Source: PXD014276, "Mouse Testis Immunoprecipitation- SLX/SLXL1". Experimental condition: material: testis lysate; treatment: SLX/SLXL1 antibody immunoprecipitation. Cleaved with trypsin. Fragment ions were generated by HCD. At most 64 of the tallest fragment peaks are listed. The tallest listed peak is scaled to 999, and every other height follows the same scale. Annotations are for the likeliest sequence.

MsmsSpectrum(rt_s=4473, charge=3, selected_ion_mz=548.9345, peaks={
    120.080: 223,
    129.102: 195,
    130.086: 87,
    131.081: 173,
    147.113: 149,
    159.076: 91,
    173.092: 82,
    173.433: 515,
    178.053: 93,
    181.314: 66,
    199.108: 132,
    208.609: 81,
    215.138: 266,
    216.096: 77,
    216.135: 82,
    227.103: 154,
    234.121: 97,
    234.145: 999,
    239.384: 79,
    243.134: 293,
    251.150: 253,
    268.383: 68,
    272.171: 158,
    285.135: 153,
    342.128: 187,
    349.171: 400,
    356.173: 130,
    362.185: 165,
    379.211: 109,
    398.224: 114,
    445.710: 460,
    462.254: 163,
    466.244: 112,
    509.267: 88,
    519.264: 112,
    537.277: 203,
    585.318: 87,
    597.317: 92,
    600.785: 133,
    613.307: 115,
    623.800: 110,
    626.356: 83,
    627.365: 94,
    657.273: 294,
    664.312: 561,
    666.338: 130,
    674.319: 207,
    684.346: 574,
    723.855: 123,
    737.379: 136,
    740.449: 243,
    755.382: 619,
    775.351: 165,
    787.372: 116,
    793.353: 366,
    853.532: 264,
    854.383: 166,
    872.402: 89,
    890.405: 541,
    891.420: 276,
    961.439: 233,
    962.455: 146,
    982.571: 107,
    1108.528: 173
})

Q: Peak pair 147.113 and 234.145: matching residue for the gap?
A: Here the gap is 87.032, a match for serine (S) with its residue mass of 87.032.

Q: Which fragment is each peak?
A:
y1 +K: 147.113
y2 +S: 234.145
y3 +N(deam): 349.171
y4 +L: 462.254
y6 +DS: 664.312
y7 +E: 793.353
y8 +P: 890.405
y8++: 445.710
y9 +A: 961.439
y10 +F: 1108.528
y14++: 787.372
b2 +AS: 159.076
b5 +QLH: 537.277
b6 +F: 684.346
b7 +A: 755.382
y1-H2O: 129.102
y1-NH3: 130.086
y2-H2O: 216.135
y7-H2O: 775.351
y8-H2O: 872.402
b5-H2O: 519.264
b6-H2O: 666.338
b7-H2O: 737.379
a2: 131.081
int. PE-CO: 199.108
int. SQ: 216.096
int. PE: 227.103
int. LH: 251.150
int. HF: 285.135
int. PED: 342.128
int. HFA: 356.173
int. QLH: 379.211
int. PEDSLN(deam): 657.273
Imm-F: 120.080

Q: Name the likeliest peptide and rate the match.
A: ASQLHFAPEDSLN(deam)SK
Reliability: 99%
Close rivals: none

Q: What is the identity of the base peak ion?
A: m/z 234.145 is labelled y2, which refers to the last 2 residues (SK), charge 1+.

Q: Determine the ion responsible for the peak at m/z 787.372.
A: The ion observed at m/z 787.372 is y14++. It represents the last 14 residues (SQLHFAPEDSLNSK), charge 2+.

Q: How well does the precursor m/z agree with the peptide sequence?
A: The theoretical value, m/z 548.9336, yields a relative error of +1.6 ppm.